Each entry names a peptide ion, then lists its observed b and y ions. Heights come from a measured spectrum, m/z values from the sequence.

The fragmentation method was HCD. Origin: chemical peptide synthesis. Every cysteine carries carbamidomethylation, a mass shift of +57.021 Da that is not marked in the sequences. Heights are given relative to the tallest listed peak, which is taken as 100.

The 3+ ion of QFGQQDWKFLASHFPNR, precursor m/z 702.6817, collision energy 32
175.119 18 y1
276.134 14 b2
333.156 33 b3
335.675 28 y5^2
379.191 21 y6^2
386.215 98 y3
414.709 14 y7^2
461.214 5 b4
471.251 13 y8^2
533.283 85 y4
544.785 25 y9^2
608.833 19 y10^2
670.342 49 y5
701.873 47 y11^2
757.374 76 y6
759.386 29 y12^2
823.415 22 y13^2
828.411 100 y7
915.955 65 y15^2
941.495 52 y8
989.490 11 y16^2
1088.564 60 y9
1216.659 14 y10

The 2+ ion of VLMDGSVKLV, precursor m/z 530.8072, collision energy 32
118.086 10 y1
213.160 100 b2
231.170 13 y2
344.200 1 b3
359.265 46 y3
424.731 3 y8^2
458.334 8 y4
459.227 3 b4
481.273 2 y9^2
545.366 2 y5
602.387 27 y6
603.281 5 b6
702.349 3 b7
717.414 51 y7
830.444 9 b8
848.455 82 y8
943.528 4 b9
961.539 20 y9

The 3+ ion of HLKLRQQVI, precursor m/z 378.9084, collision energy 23
132.102 28 y1
231.170 4 y2
251.150 11 b2
324.719 1 b5^2
379.245 55 b3
388.748 4 b6^2
442.787 1 y7^2
452.777 88 b7^2
499.329 3 y8^2
502.312 100 b8^2
643.389 1 y5
904.548 1 b7

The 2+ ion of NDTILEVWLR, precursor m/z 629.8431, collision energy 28
175.119 13 y1
230.077 37 b2
288.203 7 y2
331.125 26 b3
408.242 1 y6^2
444.209 9 b4
464.784 1 y7^2
474.282 19 y3
515.308 1 y8^2
557.293 3 b5
573.351 22 y4
686.336 2 b6
702.393 46 y5
785.404 1 b7
815.477 100 y6
928.561 38 y7
971.483 1 b8
1029.609 30 y8
1144.636 2 y9

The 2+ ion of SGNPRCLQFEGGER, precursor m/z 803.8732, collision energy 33
145.061 8 b2
175.119 86 y1
259.104 15 b3
418.204 100 y4
512.258 10 b5
547.247 14 y5
674.825 71 y11^2
694.315 36 y6
785.372 30 b7
822.374 39 y7
913.431 38 b8
935.458 28 y8
1060.499 22 b9
1095.489 65 y9
1189.542 85 b10
1246.563 18 b11
1303.585 9 b12
1432.627 45 b13

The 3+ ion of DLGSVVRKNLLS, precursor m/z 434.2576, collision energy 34
106.050 25 y1
219.134 13 y2
229.118 22 b2
286.140 3 b3
415.266 3 y7^2
464.801 6 y8^2
508.317 11 y9^2
536.827 100 y10^2
593.369 4 y11^2
730.457 4 y6
829.525 8 y7
928.594 2 y8

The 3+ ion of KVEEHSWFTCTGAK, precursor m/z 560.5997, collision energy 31
147.113 26 y1
218.150 10 y2
228.171 4 b2
268.628 1 y5^2
275.171 17 y3
312.161 28 b5^2
319.152 2 y6^2
355.677 20 b6^2
357.213 3 b3
376.219 22 y4
392.687 4 y7^2
448.717 17 b7^2
485.726 3 y8^2
486.256 7 b4
522.251 7 b8^2
529.242 2 y9^2
536.250 29 y5
572.775 5 b9^2
597.772 19 y10^2
623.315 26 b5
637.297 80 y6
652.790 2 b10^2
662.293 8 y11^2
710.347 20 b6
726.814 22 y12^2
731.825 3 b12^2
767.343 23 b13^2
776.348 49 y13^2
784.366 100 y7
896.426 4 b7
970.445 30 y8
1043.495 1 b8
1057.477 23 y9
1144.542 1 b9
1194.536 2 y10
1323.579 1 y11

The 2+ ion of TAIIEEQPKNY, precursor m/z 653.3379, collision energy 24
173.092 50 b2
182.081 9 y1
286.176 81 b3
296.124 17 y2
399.260 26 b4
424.219 6 y3
454.211 1 y7^2
505.779 2 b9^2
510.753 7 y8^2
521.272 85 y4
528.303 17 b5
562.801 10 b10^2
567.295 38 y9^2
602.814 2 y10^2
649.330 16 y5
657.345 13 b6
778.373 31 y6
785.404 30 b7
882.457 2 b8
907.416 88 y7
1010.552 8 b9
1020.500 100 y8
1124.595 10 b10
1133.584 34 y9
1204.621 2 y10

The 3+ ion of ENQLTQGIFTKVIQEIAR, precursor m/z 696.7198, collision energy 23
175.119 1 y1
244.093 7 b2
246.156 2 y2
308.674 2 y5^2
359.240 2 y3
365.216 3 y6^2
372.151 11 b3
414.751 1 y7^2
478.798 4 y8^2
485.235 8 b4
488.283 5 y4
529.322 5 y9^2
586.283 2 b5
602.856 24 y10^2
616.341 23 y5
630.833 1 b11^2
659.398 5 y11^2
680.367 4 b12^2
687.909 50 y12^2
714.342 1 b6
729.425 13 y6
736.909 1 b13^2
751.938 44 y13^2
771.363 1 b7
802.462 100 y14^2
828.494 4 y7
859.004 42 y15^2
865.460 1 b15^2
884.447 1 b8
922.002 1 b16^2
923.033 22 y16^2
980.055 1 y17^2
1132.563 1 b10
1204.705 1 y10

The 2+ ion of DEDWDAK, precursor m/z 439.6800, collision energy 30
147.113 38 y1
218.150 67 y2
245.077 45 b2
333.177 36 y3
360.104 12 b3
519.256 46 y4
634.283 100 y5
763.326 26 y6

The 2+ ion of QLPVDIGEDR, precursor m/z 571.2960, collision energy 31
175.119 12 y1
242.150 22 b2
290.146 7 y2
339.203 3 b3
419.188 1 y3
450.725 63 y8^2
476.210 23 y4
507.267 2 y9^2
589.294 20 y5
704.321 32 y6
803.389 11 y7
900.442 100 y8